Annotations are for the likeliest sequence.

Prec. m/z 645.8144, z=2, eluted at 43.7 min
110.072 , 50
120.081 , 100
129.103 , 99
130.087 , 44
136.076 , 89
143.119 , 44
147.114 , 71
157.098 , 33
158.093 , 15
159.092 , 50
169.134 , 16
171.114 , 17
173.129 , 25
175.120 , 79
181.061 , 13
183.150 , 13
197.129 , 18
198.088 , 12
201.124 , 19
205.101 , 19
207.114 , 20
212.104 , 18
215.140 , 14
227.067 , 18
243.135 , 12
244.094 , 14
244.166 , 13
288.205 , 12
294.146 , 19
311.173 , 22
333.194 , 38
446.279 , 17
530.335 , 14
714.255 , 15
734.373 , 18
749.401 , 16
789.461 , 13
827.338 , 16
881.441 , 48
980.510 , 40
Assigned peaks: 147.11 y1 +K, 333.19 y2 +W, 446.28 y3 +L, 789.46 y6 +TEI, 244.09 b2 +QD, 129.10 y1-H2O, 130.09 y1-NH3, 227.07 b2-NH3, 714.26 b6-H2O, 159.09 imm W
Best match: QDEETEILWK
Reliability: 0.99
Modified residues: none
Formula: C57H87N13O21
Mass error: +0.2 ppm
Intensity explained: 31%
Cleavages seen: 5 of 9
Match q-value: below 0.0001
Neutral mass: 1289.614 Da
Stretches of unproven order: Q1-D2, T5-I7

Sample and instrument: Proteins were cut into peptides with trypsin. For these spectra the fragmentation method was HCD.